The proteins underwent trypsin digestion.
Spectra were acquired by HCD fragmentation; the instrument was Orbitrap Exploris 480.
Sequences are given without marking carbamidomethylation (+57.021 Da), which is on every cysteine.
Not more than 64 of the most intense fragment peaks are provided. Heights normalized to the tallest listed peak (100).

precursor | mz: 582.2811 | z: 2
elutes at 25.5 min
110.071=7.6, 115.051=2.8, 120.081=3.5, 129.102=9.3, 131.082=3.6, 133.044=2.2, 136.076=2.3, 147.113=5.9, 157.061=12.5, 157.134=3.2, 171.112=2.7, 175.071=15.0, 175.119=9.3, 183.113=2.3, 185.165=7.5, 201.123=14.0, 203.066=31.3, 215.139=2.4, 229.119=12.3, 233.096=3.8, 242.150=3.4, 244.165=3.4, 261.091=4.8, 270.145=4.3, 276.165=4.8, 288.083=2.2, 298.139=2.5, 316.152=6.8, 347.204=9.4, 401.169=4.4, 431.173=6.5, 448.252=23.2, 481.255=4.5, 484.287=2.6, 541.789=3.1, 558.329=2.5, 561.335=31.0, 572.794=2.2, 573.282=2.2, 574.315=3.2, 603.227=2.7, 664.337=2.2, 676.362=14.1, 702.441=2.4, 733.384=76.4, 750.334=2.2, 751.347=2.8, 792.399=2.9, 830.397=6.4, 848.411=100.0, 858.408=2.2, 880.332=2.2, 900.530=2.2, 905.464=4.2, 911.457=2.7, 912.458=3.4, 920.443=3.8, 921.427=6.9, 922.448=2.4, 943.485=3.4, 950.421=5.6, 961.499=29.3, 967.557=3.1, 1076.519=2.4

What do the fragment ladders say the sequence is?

The precursor ion at m/z 582.2811 carries charge 2+, so its neutral mass is 1162.548 Da.

Reading from the C-terminal end, the y series starts at water plus a proton (19.018):
y1 175.119: +156.101 = R
y2 276.165: +101.046 = T
y3 347.204: +71.039 = A
y4 448.252: +101.048 = T
y5 561.335: +113.083 = L/I
y6 676.362: +115.027 = D
y7 733.384: +57.022 = G
y8 848.411: +115.027 = D
y9 961.499: +113.088 = L/I
y10 1076.519: +115.020 = D
Final y -> MH+: 87.04 = S

From the N-terminus, the b series, with one proton (1.007) as its origin:
b2 203.066: +202.059 = possibly A + M, or D + S (order not shown)
b3 316.152: +113.086 = L/I
b4 431.173: +115.021 = D
b6 603.227: +172.054 = possibly D + G (order not shown)

The peptide matched here is SDLDGDLTATR; its mass is calculated as 1162.547 Da. The ladders do not distinguish L from I.

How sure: 99%
Assignments:
y1 +R 175.119
y2 +T 276.165
y3 +A 347.204
y4 +T 448.252
y5 +L 561.335
y6 +D 676.362
y7 +G 733.384
y8 +D 848.411
y9 +L 961.499
y9++ 481.255
y10 +D 1076.519
b2 +SD 203.066
b3 +L 316.152
b4 +D 431.173
b6 +GD 603.227
y8-H2O 830.397
y9-H2O 943.485
b3-H2O 298.139
a2 175.071
int DL-CO 201.123
int LT 215.139
int DL 229.119
int DGD 288.083
int DLDG 401.169